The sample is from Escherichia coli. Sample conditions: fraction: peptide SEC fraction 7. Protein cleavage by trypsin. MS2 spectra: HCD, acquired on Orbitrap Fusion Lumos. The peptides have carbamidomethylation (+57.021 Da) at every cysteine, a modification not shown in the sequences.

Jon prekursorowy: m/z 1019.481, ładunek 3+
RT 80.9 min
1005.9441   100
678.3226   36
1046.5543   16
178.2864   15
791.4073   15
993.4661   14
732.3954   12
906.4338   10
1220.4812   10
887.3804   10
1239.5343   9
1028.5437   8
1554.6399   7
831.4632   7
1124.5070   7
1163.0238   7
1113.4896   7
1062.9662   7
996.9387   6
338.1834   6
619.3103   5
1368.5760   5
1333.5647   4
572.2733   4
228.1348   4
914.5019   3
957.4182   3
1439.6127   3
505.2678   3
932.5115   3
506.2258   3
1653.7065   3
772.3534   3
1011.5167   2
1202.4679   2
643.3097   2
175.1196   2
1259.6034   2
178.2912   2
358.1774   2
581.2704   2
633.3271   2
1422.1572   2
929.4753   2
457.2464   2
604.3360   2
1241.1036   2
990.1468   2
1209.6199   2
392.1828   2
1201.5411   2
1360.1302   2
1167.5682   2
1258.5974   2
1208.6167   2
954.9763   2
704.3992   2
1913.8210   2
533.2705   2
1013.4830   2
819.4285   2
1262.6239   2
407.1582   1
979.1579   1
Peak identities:
* 175.12 = y1
* 228.13 = b2
* 338.18 = y2
* 358.18 = internal PPY
* 392.18 = internal YDL
* 407.16 = internal QYD
* 457.25 = internal PPYV
* 505.27 = internal YDLI
* 506.23 = b4
* 572.27 = internal PPYVD
* 581.27 = y4
* 619.31 = b5
* 643.31 = internal PPYVDA
* 678.32 = y5
* 704.40 = a6
* 732.40 = b6
* 791.41 = y6
* 831.46 = b7
* 906.43 = y7
* 914.50 = b8-H2O
* 932.51 = b8
* 957.42 = y16++
* 993.47 = y8
* 996.94 = y17-H2O++
* 1005.94 = y17++
* 1013.48 = precursor-H2O+++
* 1028.54 = b9-H2O
* 1046.55 = b9
* 1062.97 = y18++
* 1113.49 = y19++
* 1124.51 = y9
* 1163.02 = y20++
* 1239.53 = y10
* 1368.58 = y11
* 1439.61 = y12
* 1554.64 = y13
* 1653.71 = y14
* 1913.82 = y16
Leading candidate: VQYDLIVTNPPYVDAEDMSDLPNEYR
Confidence: very strong
Modifications: none
Matched intensity: 80%
Bonds covered: 21 of 25
Species: Escherichia coli
Measured neutral mass: 3055.421 Da
Stretches of unproven order: V1-Q2, Y3-D4, P11-Y12, N23-E24